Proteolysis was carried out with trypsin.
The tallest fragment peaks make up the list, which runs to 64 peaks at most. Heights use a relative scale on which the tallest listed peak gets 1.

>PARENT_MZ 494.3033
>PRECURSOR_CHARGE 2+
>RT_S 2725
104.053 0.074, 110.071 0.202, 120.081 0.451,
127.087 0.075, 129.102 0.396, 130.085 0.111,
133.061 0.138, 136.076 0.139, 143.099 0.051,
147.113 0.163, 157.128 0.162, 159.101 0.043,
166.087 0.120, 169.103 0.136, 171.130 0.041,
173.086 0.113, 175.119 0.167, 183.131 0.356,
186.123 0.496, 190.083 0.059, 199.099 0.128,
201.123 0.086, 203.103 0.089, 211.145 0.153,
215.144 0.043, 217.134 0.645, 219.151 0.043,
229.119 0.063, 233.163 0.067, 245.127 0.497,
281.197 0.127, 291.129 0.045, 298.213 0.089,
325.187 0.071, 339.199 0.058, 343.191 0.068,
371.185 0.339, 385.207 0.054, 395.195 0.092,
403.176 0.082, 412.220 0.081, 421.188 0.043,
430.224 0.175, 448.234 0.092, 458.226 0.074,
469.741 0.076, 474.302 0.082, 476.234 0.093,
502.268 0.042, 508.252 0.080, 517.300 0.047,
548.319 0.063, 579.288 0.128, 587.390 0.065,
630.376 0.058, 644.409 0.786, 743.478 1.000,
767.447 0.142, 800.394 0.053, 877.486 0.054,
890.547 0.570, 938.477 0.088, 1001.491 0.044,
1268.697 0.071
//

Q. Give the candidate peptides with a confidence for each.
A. PFVGLVSIR, very high

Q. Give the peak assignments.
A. 120.081 [imm F] | 175.119 [y1+] | 201.123 [int(SI)] | 217.134 [a2+] | 245.127 [b2+] | 474.302 [y4+] | 587.390 [y5+] | 644.409 [y6+] | 743.478 [y7+] | 890.547 [y8+]

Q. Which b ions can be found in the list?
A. b2.